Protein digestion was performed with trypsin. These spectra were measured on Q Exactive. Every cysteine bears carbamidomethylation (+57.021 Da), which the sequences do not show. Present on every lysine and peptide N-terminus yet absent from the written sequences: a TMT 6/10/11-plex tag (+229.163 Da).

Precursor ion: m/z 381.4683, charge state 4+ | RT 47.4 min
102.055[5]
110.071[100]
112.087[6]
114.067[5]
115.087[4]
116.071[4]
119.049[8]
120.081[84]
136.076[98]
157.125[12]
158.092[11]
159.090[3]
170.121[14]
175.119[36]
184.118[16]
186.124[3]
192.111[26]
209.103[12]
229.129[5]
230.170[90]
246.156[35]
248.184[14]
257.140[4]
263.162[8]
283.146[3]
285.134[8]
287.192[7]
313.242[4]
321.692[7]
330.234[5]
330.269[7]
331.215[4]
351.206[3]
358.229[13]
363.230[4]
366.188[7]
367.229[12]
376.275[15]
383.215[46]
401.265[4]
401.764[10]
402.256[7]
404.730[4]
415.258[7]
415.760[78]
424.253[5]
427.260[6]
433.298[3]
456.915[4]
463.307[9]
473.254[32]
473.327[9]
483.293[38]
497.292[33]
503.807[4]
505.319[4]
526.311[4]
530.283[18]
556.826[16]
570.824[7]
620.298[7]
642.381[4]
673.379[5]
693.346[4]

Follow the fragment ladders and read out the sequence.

Converting the precursor at m/z 381.4683 (4+) to neutral mass gives 1521.844 Da.

y ions in order from the C-terminus, measured from water plus a proton (19.018):
y1 175.119: +156.101 = R
y2 246.156: +71.037 = A
y3 383.215: +137.059 = H
y4 530.283: +147.068 = F
y5 693.346: +163.063 = Y
From the end of the y ladder to the whole peptide (MH+): 829.51 = a stretch of undetermined residues

b series, read from the N-terminus, starting from a proton (1.007):
b1 287.192: +286.185 = G with the terminal +229.16
b2 358.229: +71.037 = A
b3 473.254: +115.025 = D

Across the two ladders, b 473.254 to the complement of y 693.346: 357.26 = K(+229.16)

GADKYFHAR, calculated mass 1521.846 Da, is the peptide that was matched.

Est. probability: 0.99
Identified fragments: 175.119 (y(1)) | 246.156 (y(2)) | 383.215 (y(3)) | 192.111 (y(3)^2+) | 530.283 (y(4)) | 693.346 (y(5)) | 287.192 (b(1)) | 358.229 (b(2)) | 473.254 (b(3)) | 415.760 (b(4)^2+) | 497.292 (b(5)^2+) | 570.824 (b(6)^2+) | 158.092 (y(1)-NH3) | 229.129 (y(2)-NH3) | 366.188 (y(3)-NH3) | 330.234 (a(2)) | 209.103 (internal HA) | 257.140 (internal FH-CO) | 285.134 (internal FH) | 110.071 (imm H) | 112.087 (imm R-NH3) | 120.081 (imm F) | 136.076 (imm Y) | 230.170 (whole tag)